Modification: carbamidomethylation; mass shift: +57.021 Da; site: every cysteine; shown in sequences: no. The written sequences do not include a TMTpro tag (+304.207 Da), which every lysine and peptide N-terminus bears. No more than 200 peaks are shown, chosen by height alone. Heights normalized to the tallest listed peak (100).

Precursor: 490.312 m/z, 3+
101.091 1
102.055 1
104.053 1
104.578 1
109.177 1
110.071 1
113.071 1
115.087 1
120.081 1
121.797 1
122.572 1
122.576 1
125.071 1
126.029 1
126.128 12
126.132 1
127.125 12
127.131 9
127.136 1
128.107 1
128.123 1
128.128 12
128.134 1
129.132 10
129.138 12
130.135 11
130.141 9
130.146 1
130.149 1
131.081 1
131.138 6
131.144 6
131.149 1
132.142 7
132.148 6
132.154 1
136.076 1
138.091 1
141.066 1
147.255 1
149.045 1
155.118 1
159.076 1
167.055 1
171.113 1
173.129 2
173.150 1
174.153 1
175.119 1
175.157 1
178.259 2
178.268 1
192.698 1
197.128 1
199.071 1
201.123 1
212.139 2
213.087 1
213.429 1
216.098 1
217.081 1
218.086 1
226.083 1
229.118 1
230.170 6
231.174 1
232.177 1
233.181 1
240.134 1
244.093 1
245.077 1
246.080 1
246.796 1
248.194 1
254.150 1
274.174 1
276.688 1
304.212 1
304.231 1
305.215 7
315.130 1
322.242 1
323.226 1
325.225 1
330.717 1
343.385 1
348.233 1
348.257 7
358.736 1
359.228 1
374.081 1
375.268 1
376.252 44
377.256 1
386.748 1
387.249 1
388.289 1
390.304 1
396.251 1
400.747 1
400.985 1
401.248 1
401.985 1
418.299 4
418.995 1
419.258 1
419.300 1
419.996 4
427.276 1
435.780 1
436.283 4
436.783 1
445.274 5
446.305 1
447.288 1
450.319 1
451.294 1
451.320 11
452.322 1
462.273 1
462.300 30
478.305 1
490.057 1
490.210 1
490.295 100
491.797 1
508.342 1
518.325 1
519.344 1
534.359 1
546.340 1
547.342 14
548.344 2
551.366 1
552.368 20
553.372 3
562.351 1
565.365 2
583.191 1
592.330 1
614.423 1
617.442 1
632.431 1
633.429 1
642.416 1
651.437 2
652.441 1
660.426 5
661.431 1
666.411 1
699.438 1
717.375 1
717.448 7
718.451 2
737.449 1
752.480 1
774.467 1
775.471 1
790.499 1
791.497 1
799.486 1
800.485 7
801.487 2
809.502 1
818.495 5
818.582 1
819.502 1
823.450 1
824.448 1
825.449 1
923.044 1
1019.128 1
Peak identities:
- y1 +K, 451.320
- y2 +T, 552.368
- y2^2+, 276.688
- y3 +V, 651.437
- y4 +T, 752.480
- y5 +G, 809.502
- b1 +L, 418.299
- b2 +E, 547.342
- b3 +L, 660.426
- b4 +G, 717.448
- b5 +T, 818.495
- y2-H2O, 534.359
- y3-H2O, 633.429
- y5-H2O^2+, 396.251
- b3-H2O, 642.416
- b4-H2O, 699.438
- b5-H2O, 800.485
- a1, 390.304
- a2, 519.344
- a3, 632.431
- a5, 790.499
- E immonium, 102.055
- cleaved tag, 305.215
- reporter, 126.128
- reporter, 126.132
- reporter, 127.125
- reporter, 127.131
- reporter, 127.136
- reporter, 128.123
- reporter, 128.128
- reporter, 128.134
- reporter, 129.132
- reporter, 129.138
- reporter, 130.135
- reporter, 130.141
- reporter, 130.146
- reporter, 131.138
- reporter, 131.144
- reporter, 131.149
- reporter, 132.142
- reporter, 132.148
- reporter, 132.154
- b1 iso1, 419.300
- y1 iso1, 452.322
- b2 iso1, 548.344
- y2 iso1, 553.372
- y3 iso1, 652.441
- b3 iso1, 661.431
- b4 iso1, 718.451
- a5 iso1, 791.497
- b5-H2O iso1, 801.487
- b5 iso1, 819.502
Leading candidate: LELGTVTK (99%)
PTMs: only the fixed ones | Bonds covered: 7 of 7 | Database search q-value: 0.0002 | Source protein: Arpin (Arpin, Q9D0A3) | Measured neutral mass: 1467.914 Da

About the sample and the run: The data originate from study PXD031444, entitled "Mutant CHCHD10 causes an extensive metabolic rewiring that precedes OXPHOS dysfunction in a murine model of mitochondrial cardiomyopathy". Derived from Mus musculus. Experimental condition: material: heart. Protease for the digest: trypsin. Precursors were fragmented using HCD; instrument: Orbitrap Fusion Lumos.